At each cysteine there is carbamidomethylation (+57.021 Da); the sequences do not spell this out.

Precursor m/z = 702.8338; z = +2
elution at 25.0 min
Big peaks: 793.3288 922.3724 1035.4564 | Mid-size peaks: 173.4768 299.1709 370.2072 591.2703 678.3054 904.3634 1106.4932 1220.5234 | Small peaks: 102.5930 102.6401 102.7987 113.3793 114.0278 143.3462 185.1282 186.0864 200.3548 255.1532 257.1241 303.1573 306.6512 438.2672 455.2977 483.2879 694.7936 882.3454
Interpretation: LANALEDSSEEAR
Conf.: 0.99
Alternative assignments: none close
Calculated mass: 1403.6529 Da
Precursor error: +0.1 ppm
Explained intensity: 78%
Backbone bonds with an ion: 7 of 12
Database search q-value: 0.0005
Source protein: asparagine synthase (glutamine-hydrolyzing) (asn1, B6K745)
Protein positions: 256-268
Peaks accounted for:
185.13 → b2
186.09 → int AN
257.12 → int ANA
299.17 → b3
370.21 → b4
455.30 → a5
483.29 → b5
591.27 → y5
678.31 → y6
793.33 → y7
904.36 → y8-18
922.37 → y8
1035.46 → y9
1106.49 → y10

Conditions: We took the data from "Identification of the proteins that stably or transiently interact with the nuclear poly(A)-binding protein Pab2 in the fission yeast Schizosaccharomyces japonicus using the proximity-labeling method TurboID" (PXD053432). Sample source (organism): Schizosaccharomyces japonicus. Sample conditions: material: vegetative cells; genotype: parental strain (untagged); treatment: no bait (parental control); extract: streptavidin enrichment of biotinylated proteins. Digestion was done with trypsin. The fragmentation method was HCD, and the measurements were made on Orbitrap Fusion.